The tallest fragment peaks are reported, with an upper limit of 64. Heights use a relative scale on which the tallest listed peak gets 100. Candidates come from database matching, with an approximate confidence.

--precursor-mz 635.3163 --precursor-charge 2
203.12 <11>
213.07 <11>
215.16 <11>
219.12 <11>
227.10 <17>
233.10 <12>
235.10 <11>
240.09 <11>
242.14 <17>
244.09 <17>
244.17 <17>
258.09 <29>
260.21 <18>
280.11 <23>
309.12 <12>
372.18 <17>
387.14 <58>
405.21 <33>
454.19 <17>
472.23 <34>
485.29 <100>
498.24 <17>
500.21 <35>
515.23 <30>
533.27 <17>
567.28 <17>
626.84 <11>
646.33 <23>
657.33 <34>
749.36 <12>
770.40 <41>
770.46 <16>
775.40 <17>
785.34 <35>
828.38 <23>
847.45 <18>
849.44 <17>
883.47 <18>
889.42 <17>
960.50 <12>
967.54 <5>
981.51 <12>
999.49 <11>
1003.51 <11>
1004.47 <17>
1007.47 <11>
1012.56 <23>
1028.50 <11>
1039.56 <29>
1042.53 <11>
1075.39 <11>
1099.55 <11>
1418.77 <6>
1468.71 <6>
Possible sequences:
1. C[Carbamidomethyl]PELIGDPVNR, probability 99%
PTMs: carbamidomethylation on C1
Elemental formula: C53H88N16O18S
Calculated monoisotopic mass: 1268.6183 Da
Precursor mass error: -0.2 ppm
Bonds covered: 5 of 10
Measured neutral mass: 1268.618 Da
Order taken from the database: C1-P2, G6-D7, P8-R11
Assigned peaks: b2+ 258.09; b3+ 387.14; y4+ 485.29; b4+ 500.21; y6+ 657.33; b7+ 785.34; y9+ 1012.56

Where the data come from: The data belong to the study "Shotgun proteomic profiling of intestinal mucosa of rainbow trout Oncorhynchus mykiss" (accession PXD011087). Organism of origin: Oncorhynchus mykiss. Sample conditions: material: posterior intestinal mucosa; treatment: Yersinia ruckeri biotype 1 (CSF007-82) bath exposure; time: 3 days post exposure; extract: FASP tryptic digest. Digestion of the proteins employed trypsin. Instrument | TripleTOF 5600.